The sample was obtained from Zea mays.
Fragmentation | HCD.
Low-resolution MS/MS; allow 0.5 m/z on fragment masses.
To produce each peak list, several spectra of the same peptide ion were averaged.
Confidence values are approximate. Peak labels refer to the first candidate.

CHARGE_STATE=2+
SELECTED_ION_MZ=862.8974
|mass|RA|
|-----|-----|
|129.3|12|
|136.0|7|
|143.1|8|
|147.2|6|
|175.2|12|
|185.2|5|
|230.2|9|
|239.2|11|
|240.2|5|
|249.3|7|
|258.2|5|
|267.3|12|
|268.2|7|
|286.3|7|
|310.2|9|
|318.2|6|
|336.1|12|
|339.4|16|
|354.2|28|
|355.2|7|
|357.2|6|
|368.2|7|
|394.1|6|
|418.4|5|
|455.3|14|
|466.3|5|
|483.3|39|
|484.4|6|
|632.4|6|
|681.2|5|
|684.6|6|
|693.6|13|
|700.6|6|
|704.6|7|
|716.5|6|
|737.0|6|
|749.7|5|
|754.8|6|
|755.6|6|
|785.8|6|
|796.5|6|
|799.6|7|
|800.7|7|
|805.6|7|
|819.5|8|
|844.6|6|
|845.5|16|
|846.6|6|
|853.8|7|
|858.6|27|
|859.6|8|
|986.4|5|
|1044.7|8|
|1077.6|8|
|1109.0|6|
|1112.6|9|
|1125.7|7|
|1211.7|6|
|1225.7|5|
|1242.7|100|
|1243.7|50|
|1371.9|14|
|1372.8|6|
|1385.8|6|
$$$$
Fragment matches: 175.2 -> y1 | 418.4 -> y3 | 632.4 -> y5 | 858.6 -> y7 | 1044.7 -> y9 | 1242.7 -> y11 | 1371.9 -> y12 | 805.6 -> y14^2 | 354.2 -> b3 | 483.3 -> b4 | 681.2 -> b6 | 1225.7 -> y11-NH3 | 336.1 -> b3-H2O | 455.3 -> a4 | 355.2 -> b3 13C | 484.4 -> b4 13C | 859.6 -> y7 13C | 1243.7 -> y11 13C | 1372.8 -> y12 13C
Sequence: DTHEPTGEPETLWGR
How sure: 0.99
Other contenders: none in contention
Modifications: none | Formula: C74H109N21O27 | Monoisotopic mass: 1723.7802 Da | Bond coverage: 8 of 14